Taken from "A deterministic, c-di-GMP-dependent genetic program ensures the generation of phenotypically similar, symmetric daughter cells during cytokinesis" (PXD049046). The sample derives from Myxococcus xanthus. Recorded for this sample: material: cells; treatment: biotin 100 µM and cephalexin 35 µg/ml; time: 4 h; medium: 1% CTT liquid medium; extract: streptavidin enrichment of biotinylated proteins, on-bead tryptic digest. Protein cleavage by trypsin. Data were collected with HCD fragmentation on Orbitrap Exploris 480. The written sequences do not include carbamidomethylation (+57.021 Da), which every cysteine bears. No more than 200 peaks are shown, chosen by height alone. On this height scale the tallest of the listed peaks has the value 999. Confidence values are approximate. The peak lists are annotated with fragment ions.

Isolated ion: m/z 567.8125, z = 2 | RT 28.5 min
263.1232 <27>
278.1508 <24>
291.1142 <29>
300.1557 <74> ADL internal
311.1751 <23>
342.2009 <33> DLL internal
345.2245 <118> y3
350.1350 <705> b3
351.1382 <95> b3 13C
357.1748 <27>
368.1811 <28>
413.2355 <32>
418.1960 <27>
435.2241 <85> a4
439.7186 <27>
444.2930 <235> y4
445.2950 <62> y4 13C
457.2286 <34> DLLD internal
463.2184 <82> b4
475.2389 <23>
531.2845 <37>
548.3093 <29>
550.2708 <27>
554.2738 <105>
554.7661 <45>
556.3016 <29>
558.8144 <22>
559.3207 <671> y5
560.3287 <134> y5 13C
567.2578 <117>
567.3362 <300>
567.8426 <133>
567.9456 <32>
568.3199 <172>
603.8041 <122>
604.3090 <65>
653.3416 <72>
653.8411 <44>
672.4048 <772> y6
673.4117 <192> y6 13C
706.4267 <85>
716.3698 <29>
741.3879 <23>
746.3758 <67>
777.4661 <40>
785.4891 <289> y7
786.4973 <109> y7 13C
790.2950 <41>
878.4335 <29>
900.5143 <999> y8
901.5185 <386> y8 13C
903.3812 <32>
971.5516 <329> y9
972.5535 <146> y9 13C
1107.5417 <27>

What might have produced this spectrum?
YADLLDVVAR - 0.99

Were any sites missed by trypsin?
None.

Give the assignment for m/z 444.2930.
m/z 444.2930 is y4: the last 4 residues (VVAR), charge 1+.

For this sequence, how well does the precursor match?
From the calculated m/z, 567.8113, an error of +2.1 ppm follows.

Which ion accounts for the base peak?
m/z 900.5143 is due to y8, that is, the last 8 residues (DLLDVVAR), charge 1+.